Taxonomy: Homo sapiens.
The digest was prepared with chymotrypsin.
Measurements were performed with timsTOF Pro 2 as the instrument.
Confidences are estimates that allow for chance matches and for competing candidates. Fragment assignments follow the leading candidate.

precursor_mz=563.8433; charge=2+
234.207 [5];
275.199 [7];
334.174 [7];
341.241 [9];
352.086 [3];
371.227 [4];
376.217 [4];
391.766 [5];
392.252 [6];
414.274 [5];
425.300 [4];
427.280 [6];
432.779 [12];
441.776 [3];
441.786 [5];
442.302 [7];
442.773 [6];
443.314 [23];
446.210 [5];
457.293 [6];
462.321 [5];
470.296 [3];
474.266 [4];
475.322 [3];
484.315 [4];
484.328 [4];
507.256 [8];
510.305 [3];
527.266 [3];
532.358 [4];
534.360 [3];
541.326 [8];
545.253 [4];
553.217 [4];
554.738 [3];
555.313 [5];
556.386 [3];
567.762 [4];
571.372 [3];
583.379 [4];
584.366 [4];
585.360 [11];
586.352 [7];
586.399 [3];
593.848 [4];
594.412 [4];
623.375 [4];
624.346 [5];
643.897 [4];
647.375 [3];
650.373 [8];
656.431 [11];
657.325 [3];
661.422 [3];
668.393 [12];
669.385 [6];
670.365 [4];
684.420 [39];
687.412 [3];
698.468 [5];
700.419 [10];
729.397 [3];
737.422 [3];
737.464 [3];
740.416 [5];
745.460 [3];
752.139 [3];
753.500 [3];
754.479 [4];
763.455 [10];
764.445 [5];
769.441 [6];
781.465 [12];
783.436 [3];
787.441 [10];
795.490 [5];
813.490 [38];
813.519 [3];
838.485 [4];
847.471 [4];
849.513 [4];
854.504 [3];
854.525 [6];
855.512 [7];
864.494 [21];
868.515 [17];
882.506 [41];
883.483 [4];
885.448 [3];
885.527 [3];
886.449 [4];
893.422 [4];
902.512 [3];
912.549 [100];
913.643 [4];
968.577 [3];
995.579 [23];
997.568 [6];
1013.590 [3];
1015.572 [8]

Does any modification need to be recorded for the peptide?
No modification to report.

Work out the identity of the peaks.
| m/z | ion |
|---|---|
| 698.468 | y(6) |
| 813.490 | y(7) |
| 912.549 | y(8) |
| 585.360 | b(5) |
| 684.420 | b(6) |
| 781.465 | b(7) |
| 882.506 | b(8) |
| 441.776 | b(8)^2 |
| 995.579 | b(9) |
| 795.490 | y(7)-H2O |
| 763.455 | b(7)-H2O |
| 764.445 | b(7)-NH3 |
| 864.494 | b(8)-H2O |
| 854.525 | a(8) |
| 555.313 | precursor-NH3^2 |

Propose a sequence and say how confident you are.
TLVDRVPTLL
Match confidence: 99%

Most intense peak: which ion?
That peak, m/z 912.549, is y(8): the last 8 residues (VDRVPTLL), charge 1+.

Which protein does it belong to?
Retinol-binding protein 3 (RBP3, P10745), residues 342 to 351.